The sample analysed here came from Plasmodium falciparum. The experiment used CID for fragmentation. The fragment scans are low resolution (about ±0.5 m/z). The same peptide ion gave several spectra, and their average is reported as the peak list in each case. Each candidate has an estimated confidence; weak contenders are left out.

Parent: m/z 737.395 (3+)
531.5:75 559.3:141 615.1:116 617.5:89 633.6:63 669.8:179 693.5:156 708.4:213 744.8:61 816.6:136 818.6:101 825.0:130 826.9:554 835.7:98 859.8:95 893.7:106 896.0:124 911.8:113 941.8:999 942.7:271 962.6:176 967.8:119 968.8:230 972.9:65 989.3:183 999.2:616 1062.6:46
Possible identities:
1) SKIDDEGQFEKDLVAFLKK (high)
Theoretical neutral mass: 2209.1630 Da
Assignments:
m/z 531.5: y_9(2+)
m/z 559.3: b_5
m/z 669.8: y_11(2+)
m/z 708.4: y_18(3+)
m/z 818.6: y_7
m/z 826.9: y_14(2+)
m/z 911.8: b_16(2+)
m/z 941.8: y_16(2+)
m/z 968.8: b_17(2+)